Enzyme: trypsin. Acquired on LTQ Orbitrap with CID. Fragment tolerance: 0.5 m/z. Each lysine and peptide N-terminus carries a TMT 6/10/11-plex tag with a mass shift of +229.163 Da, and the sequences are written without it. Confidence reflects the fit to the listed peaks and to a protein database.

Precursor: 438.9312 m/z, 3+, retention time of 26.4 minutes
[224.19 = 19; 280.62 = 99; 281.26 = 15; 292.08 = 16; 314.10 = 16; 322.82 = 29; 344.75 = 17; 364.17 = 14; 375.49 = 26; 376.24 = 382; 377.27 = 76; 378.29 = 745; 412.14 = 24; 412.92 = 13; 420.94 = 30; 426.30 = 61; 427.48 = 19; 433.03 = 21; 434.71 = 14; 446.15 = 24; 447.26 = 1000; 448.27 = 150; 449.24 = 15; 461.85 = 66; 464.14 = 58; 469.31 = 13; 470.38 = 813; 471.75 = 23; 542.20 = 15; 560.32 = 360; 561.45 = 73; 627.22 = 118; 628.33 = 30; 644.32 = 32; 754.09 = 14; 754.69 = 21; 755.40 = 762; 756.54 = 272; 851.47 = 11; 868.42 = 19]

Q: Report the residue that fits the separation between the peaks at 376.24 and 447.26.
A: With a residue mass of 71.04, alanine (A) matches the gap of 71.02.

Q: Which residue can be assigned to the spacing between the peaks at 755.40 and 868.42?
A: The spacing comes out at 113.02. That corresponds to leucine or isoleucine (L/I), residue mass 113.08.

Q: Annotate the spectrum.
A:
376.24,y1
447.26,y2
560.32,y3
280.62,y3^2
851.47,y5
464.14,b2
627.22,b3
755.40,b4
378.29,b4^2
868.42,b5
470.38,b6^2
446.15,b2-18
433.03,p-18^3
377.27,y1 13C
448.27,y2 13C
561.45,y3 13C
628.33,b3 13C
756.54,b4 13C

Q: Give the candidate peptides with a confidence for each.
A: AYYQLAK
Probability: 99%

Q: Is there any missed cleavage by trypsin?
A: None present.

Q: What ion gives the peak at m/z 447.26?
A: The peak at m/z 447.26 is the ion y2, which here means the last 2 residues (AK), charge 1+.

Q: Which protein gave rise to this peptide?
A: DnaJ homolog subfamily A member 3, mitochondrial (DNAJA3, Q96EY1), residues 112 to 118.